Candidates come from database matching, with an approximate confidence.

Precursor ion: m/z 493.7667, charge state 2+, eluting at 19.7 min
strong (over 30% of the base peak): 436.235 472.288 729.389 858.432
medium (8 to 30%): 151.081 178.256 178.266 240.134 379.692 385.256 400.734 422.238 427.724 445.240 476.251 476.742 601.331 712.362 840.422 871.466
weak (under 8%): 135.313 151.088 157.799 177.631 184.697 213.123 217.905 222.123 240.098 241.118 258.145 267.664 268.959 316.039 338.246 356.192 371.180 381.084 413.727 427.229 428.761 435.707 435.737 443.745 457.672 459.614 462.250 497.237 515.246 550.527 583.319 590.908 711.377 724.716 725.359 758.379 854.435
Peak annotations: 385.256 [y3], 472.288 [y4], 601.331 [y5], 729.389 [y6], 858.432 [y7], 258.145 [b2], 515.246 [b4], 758.379 [b6], 379.692 [b6²⁺], 871.466 [b7], 436.235 [b7²⁺], 583.319 [y5-H2O], 711.377 [y6-H2O], 712.362 [y6-NH3], 356.192 [y6-H2O²⁺], 840.422 [y7-H2O], 240.134 [b2-H2O], 241.118 [b2-NH3], 497.237 [b4-H2O], 371.180 [b6-NH3²⁺], 854.435 [b7-NH3], 427.229 [b7-H2O²⁺], 427.724 [b7-NH3²⁺]
Putative peptide: KEQESRLP
ID confidence: 0.99
Other possibilities: n/a
Modifications: none | Monoisotopic mass: 985.5193 Da | Error: -0.4 ppm | Matched intensity: 67% | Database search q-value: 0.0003 | Species: Homo sapiens | Measured neutral mass: 985.519 Da | Residues whose order the peaks leave open: none

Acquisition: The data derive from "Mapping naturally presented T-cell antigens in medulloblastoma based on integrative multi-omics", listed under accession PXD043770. organism=Homo sapiens. Experimental condition: material: brain tumor tissue; clinical group: medulloblastoma; extract: HLA class I immunoprecipitation (W6/32). Proteolytic digestion was not part of the sample preparation. The instrument in this experiment was Orbitrap Fusion Lumos; ions were fragmented by CID.